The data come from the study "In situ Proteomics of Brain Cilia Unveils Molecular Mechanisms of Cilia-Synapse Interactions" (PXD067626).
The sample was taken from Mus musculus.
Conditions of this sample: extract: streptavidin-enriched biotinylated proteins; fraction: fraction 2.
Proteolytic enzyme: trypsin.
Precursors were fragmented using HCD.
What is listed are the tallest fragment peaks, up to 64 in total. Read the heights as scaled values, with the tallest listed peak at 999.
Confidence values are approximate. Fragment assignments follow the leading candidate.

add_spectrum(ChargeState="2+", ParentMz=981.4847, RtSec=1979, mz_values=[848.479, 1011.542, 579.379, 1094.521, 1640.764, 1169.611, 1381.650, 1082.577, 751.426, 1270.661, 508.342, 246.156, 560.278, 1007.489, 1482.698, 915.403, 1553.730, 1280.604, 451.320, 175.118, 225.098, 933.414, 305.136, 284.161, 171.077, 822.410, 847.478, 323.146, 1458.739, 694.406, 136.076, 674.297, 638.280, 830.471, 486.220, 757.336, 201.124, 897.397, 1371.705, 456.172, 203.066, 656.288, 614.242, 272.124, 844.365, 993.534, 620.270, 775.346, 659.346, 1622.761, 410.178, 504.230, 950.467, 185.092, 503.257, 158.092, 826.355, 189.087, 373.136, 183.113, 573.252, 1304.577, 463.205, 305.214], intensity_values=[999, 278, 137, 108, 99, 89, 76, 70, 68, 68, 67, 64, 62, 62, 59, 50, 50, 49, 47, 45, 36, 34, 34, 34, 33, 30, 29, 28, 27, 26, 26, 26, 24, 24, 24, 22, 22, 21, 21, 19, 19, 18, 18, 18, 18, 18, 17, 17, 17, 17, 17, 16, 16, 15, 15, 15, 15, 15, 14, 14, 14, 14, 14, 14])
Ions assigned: 451.320 (y1); 508.342 (y2); 579.379 (y3); 694.406 (y4); 751.426 (y5); 848.479 (y6); 1011.542 (y7); 1082.577 (y8); 1169.611 (y9); 1270.661 (y10); 1371.705 (y11); 1458.739 (y12); 189.087 (b2); 504.230 (b5); 830.471 (y6-H2O); 993.534 (y7-H2O); 171.077 (b2-H2O); 284.161 (b3-H2O); 486.220 (b5-H2O); 573.252 (b6-H2O); 674.297 (b7-H2O); 775.346 (b8-H2O); 933.414 (b10-H2O); 183.113 (SL-H2O internal); 201.124 (SL internal); 203.066 (SD internal); 136.076 (Imm-Y); 305.214 (tag ion)
Matches:
#1 TSLSDSTTSAYPGDAGK[+304.2071]: 0.99
Calculated mass: 1960.9550 Da; Error: -0.1 ppm; Cleavages seen: 13 of 16; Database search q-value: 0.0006; Taxon: Mus musculus